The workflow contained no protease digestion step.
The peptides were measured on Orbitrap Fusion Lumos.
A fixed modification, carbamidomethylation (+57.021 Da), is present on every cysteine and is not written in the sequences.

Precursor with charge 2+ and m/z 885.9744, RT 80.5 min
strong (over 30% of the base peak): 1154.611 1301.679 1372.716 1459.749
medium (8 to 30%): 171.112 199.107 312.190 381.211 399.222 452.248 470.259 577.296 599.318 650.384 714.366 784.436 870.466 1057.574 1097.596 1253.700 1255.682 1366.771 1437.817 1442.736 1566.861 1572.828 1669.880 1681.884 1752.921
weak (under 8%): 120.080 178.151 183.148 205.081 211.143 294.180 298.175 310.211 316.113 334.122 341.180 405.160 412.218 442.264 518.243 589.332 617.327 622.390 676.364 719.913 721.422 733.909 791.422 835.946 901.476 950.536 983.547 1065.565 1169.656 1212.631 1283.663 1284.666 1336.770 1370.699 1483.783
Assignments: 205.081 y2 +DA; 334.122 y3 +E; 405.160 y4 +A; 518.243 y5 +L; 714.366 y7 +PV; 870.466 y8 +R; 983.547 y9 +L; 1097.596 y10 +N; 1301.679 y12 +FG; 1372.716 y13 +A; 1459.749 y14 +S; 1572.828 y15 +L; 1669.880 y16 +P; 199.107 b2 +TP; 312.190 b3 +L; 399.222 b4 +S; 470.259 b5 +A; 617.327 b6 +F; 901.476 b9 +GNL; 1057.574 b10 +R; 1253.700 b12 +PV; 1366.771 b13 +L; 1437.817 b14 +A; 1566.861 b15 +E; 1681.884 b16 +D; 316.113 y3-H2O; 1283.663 y12-H2O; 294.180 b3-H2O; 381.211 b4-H2O; 452.248 b5-H2O; 599.318 b6-H2O; 171.112 a2; 442.264 a5; 589.332 a6; 183.148 int PL-CO; 211.143 int PL; 298.175 int PLS; 310.211 int PVL; 120.080 imm F; 1284.666 y12-H2O M+1
Interpretation: TPLSAFGNLRPVLAEDA
Estimated confidence: 0.99
Modifications: none | Formula: C79H127N21O25 | Calculated monoisotopic mass: 1769.9312 Da | Matched intensity: 74% | Cleavages seen: 15 of 16 | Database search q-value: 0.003